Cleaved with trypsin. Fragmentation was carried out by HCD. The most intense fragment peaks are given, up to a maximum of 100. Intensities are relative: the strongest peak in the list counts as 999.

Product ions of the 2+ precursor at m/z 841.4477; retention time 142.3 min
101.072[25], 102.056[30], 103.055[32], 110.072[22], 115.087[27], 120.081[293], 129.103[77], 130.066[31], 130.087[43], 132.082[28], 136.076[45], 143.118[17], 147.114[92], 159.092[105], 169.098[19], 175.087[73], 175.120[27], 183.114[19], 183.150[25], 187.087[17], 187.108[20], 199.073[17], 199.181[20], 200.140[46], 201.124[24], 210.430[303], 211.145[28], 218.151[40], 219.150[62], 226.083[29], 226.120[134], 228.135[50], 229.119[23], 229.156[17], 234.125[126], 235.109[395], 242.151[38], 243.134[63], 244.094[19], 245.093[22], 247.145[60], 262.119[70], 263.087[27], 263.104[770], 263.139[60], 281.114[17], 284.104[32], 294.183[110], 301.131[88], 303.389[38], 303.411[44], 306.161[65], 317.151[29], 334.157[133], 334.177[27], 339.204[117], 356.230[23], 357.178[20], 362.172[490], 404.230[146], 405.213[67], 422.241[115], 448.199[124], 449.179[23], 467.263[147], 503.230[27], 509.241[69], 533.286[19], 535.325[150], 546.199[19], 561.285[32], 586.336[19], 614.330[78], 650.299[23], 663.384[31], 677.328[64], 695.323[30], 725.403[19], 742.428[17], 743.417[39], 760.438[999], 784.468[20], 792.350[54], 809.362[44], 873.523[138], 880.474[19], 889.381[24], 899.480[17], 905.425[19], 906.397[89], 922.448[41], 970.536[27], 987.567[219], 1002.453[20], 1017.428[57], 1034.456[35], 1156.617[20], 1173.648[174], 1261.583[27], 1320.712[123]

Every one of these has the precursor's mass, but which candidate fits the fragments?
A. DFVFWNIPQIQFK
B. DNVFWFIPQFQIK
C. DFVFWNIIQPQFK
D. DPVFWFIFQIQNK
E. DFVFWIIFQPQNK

The answer is A, DFVFWNIPQIQFK. b and y ions matched: 16 for A, 7 for B, 14 for C, 1 for D and 9 for E.

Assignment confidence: 99%
Fragment annotation: immonium Q = 101.072; immonium F = 120.081; y1-H2O+ = 129.103; y1-NH3+ = 130.087; y1+ = 147.114; immonium W = 159.092; IP-CO internal = 183.150; NI-CO internal = 200.140; IP internal = 211.145; FV-CO internal = 219.150; PQ internal = 226.120; NI internal = 228.135; a2+ = 235.109; QI internal = 242.151; b2-H2O+ = 245.093; FV internal = 247.145; b2+ = 263.104; y2+ = 294.183; WN internal = 301.131; FW-CO internal = 306.161; FW internal = 334.157; a3+ = 334.177; IPQ internal = 339.204; b3+ = 362.172; y3-H2O+ = 404.230; y3-NH3+ = 405.213; y3+ = 422.241; FWN internal = 448.199; PQIQ internal = 467.263; b4+ = 509.241; y4+ = 535.325; FWNI internal = 561.285; PQIQF internal = 614.330; y5+ = 663.384; b5+ = 695.323; y6-NH3+ = 743.417; y6+ = 760.438; b6+ = 809.362; y7+ = 873.523; b7-NH3+ = 905.425; b7+ = 922.448; y8-NH3+ = 970.536; y8+ = 987.567; y9-NH3+ = 1156.617; y9+ = 1173.648; y10+ = 1320.712